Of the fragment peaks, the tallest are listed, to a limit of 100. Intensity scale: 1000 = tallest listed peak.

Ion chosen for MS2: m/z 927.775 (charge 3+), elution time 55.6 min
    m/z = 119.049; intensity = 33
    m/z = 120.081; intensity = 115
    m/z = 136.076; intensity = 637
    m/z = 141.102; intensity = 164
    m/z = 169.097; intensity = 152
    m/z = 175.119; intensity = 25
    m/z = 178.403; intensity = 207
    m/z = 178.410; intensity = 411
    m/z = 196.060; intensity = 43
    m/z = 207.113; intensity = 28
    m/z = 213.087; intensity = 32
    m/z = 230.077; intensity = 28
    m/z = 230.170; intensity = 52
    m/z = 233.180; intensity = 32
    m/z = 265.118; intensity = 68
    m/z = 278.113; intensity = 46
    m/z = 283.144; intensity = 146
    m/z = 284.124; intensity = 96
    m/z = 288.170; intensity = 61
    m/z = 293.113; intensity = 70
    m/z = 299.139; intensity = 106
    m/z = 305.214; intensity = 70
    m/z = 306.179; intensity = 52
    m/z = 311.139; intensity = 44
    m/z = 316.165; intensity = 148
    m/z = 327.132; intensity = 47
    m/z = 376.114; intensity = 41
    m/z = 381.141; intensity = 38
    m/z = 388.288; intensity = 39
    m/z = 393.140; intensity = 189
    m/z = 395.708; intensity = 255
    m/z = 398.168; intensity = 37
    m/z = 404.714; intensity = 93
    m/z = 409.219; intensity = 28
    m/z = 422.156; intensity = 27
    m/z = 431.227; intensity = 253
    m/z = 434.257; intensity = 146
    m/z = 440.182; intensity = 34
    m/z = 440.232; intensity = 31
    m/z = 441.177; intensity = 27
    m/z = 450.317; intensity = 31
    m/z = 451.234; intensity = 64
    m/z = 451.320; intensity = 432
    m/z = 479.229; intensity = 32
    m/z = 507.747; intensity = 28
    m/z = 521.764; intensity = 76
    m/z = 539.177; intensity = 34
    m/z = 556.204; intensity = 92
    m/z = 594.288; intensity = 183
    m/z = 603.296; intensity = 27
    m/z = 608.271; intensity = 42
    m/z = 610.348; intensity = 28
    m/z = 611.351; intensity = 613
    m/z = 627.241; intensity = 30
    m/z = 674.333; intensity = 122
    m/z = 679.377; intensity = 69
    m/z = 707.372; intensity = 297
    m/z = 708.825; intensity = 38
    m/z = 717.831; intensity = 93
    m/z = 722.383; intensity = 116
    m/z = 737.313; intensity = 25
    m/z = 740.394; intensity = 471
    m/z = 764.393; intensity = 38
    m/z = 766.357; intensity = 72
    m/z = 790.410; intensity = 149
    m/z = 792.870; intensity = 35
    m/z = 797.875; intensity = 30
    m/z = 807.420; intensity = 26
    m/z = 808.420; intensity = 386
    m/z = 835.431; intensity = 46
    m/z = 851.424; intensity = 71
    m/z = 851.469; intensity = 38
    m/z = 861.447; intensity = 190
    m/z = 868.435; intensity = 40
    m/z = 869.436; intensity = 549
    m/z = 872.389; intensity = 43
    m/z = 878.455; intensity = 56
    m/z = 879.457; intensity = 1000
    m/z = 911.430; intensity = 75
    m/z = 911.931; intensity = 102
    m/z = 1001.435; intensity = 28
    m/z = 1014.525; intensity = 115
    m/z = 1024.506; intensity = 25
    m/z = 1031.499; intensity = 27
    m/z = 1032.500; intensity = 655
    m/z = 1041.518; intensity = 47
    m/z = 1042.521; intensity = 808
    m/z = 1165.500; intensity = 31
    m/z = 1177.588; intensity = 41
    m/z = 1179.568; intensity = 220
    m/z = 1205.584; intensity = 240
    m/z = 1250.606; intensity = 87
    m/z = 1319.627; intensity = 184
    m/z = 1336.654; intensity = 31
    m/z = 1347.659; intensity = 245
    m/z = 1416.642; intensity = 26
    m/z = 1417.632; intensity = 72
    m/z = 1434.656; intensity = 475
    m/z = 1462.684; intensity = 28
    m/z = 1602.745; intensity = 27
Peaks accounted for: 451.320 is y(1), 611.351 is y(2), 306.179 is y(2)(2+), 740.394 is y(3), 869.436 is y(4), 1032.500 is y(5), 1179.568 is y(6), 1250.606 is y(7), 1347.659 is y(8), 674.333 is y(8)(2+), 1462.684 is y(9), 434.257 is b(1), 594.288 is b(2), 707.372 is b(3), 808.420 is b(4), 879.457 is b(5), 1042.521 is b(6), 1205.584 is b(7), 1319.627 is b(8), 1434.656 is b(9), 1602.745 is b(11), 722.383 is y(3)-18, 851.424 is y(4)-18, 507.747 is y(5)-18(2+), 790.410 is b(4)-18, 861.447 is b(5)-18, 1024.506 is b(6)-18, 1416.642 is b(9)-18, 1417.632 is b(9)-17, 679.377 is a(3), 1014.525 is a(6), 1177.588 is a(7), 141.102 is internal PA-28, 169.097 is internal PA, 213.087 is internal DP, 230.077 is internal ND, 265.118 is internal YE-28, 278.113 is internal YN, 283.144 is internal FY-28, 284.124 is internal DPA, 293.113 is internal YE, 299.139 is internal YY-28, 311.139 is internal FY, 316.165 is internal PAF, 327.132 is internal YY, 393.140 is internal YND, 398.168 is internal NDPA, 422.156 is internal YEE, 440.182 is internal FYE, 441.177 is internal YYN, 479.229 is internal PAFY, 556.204 is internal YYND, 608.271 is internal PAFYE, 737.313 is internal PAFYEE, 120.081 is immonium F, 136.076 is immonium Y, 305.214 is tag ion
Peptide call: (tmtpro)-EC(cam)LTAYYNDPAFYEEC(cam)K(tmtpro)
How sure: 99%
Mods: a TMTpro tag on the N-terminus, carbamidomethylation on C2, carbamidomethylation on C16 and a TMTpro tag on K17
Formula: C112[13C]14H183N23[15N]4O39S2
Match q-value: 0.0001
Neutral mass: 2780.303 Da
Order not shown by the fragments: none

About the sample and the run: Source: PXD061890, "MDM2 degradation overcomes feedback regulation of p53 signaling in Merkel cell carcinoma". The specimen is from Homo sapiens. The study tests whether degrading MDM2 (KTX-049, KT-253) activates p53 more potently than inhibiting it (DS-3032) in Merkel cell carcinoma. In this dataset, virus-positive MCC cell lines MKL-1 and WaGa were treated in triplicate with DMSO, KTX-049 or DS-3032 for 1 or 24 h. Their proteomes were profiled by TMT multiplexing, with each run being one fraction of a cell-line plex. Proteins were digested with trypsin. For these measurements the instrument was Orbitrap Fusion Lumos and fragmentation was done by HCD.